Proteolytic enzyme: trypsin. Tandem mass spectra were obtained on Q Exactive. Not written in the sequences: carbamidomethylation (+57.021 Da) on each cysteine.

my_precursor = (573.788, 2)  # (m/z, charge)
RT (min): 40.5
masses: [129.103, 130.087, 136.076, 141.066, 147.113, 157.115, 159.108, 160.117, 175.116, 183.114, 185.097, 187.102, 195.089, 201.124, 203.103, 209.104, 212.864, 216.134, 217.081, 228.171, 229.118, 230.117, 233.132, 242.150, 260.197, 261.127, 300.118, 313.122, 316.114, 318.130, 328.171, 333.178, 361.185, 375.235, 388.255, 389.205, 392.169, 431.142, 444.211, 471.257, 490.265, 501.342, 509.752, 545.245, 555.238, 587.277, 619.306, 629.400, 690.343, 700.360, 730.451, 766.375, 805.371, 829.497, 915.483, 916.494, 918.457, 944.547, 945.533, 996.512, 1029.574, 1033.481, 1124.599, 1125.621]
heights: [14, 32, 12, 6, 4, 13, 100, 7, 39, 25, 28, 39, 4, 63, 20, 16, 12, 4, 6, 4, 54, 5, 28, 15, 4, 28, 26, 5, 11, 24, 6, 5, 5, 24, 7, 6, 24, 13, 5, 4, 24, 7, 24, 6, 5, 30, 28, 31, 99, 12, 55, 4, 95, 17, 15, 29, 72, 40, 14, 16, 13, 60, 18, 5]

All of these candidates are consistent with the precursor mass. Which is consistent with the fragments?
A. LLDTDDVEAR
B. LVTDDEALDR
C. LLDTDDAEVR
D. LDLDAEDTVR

Candidate D, LDLDAEDTVR.

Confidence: 99%
Annotation:
ion	m/z
a2	201.124
b2	229.118
int DAE	316.114
y3	375.235
int DAED	431.142
y4	490.265
y5	619.306
y6	690.343
y7	805.371
y8	918.457
y9	1033.481